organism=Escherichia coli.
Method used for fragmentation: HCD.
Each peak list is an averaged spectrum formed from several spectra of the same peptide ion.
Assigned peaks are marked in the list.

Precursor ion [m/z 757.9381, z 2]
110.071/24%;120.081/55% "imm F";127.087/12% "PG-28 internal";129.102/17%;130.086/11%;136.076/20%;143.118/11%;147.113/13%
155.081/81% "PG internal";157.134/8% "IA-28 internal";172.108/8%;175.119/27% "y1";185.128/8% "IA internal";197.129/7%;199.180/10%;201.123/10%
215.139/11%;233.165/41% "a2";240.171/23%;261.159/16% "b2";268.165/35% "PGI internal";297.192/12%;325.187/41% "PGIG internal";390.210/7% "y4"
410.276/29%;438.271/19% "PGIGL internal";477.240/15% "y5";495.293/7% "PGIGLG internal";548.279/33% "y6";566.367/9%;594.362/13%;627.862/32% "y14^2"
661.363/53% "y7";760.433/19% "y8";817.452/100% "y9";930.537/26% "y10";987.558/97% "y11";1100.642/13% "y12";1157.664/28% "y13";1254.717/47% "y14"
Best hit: IFPGIGLGVIASGASR (very high, 99%)
Modified residues: none; Chemical formula: C69H115N19O19; Calculated monoisotopic mass: 1513.8617 Da; Protein: NAD-dependent malic enzyme (maeA, P26616); Protein positions: 466-481; Taxon: Escherichia coli